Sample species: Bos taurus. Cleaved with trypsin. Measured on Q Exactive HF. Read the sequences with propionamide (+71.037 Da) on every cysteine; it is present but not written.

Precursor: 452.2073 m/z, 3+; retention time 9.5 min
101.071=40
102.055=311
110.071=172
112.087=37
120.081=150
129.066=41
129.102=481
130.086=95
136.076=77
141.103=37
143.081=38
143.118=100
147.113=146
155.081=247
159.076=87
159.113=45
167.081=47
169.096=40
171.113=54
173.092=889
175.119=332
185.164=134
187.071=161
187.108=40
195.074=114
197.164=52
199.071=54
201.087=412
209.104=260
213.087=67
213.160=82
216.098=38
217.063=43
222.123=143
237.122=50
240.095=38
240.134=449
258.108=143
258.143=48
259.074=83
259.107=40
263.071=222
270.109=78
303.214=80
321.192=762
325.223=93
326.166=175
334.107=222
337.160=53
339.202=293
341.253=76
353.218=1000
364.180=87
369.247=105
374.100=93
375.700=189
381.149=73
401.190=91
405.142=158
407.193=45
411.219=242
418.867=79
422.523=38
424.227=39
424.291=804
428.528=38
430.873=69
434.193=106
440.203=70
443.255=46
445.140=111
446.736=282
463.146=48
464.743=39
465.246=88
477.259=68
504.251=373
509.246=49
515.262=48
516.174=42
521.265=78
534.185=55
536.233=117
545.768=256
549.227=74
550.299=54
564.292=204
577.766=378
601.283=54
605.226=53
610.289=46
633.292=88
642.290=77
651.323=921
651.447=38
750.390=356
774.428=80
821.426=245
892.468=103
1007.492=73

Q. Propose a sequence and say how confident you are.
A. AEM[Oxidation]DAAVSSCKR [near certain, 99%]

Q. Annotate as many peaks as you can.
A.
- y1 +R, 175.119
- y2 +K, 303.214
- y3 +C, 477.259
- y4 +S, 564.292
- y5 +S, 651.323
- y5++, 326.166
- y6 +V, 750.390
- y6++, 375.700
- y7 +A, 821.426
- y7++, 411.219
- y8 +A, 892.468
- y8++, 446.736
- y9 +D, 1007.492
- y9++, 504.251
- y10++ +M[Oxidation], 577.766
- y11++ +E, 642.290
- y11+++, 428.528
- b2 +AE, 201.087
- b4 +M[Oxidation]D, 463.146
- b5 +A, 534.185
- b6 +A, 605.226
- y10-CH4SO++, 545.768
- y11-CH4SO++, 610.289
- b4-H2O, 445.140
- b5-H2O, 516.174
- a2, 173.092
- prec-CH4SO+++, 430.873
- internal AVS-H2O, 240.134
- internal DAA, 258.108
- internal AVS, 258.143
- internal M[Oxidation]DA, 334.107
- internal M[Oxidation]DAA, 405.142
- E immonium, 102.055
- R-NH3 immonium, 112.087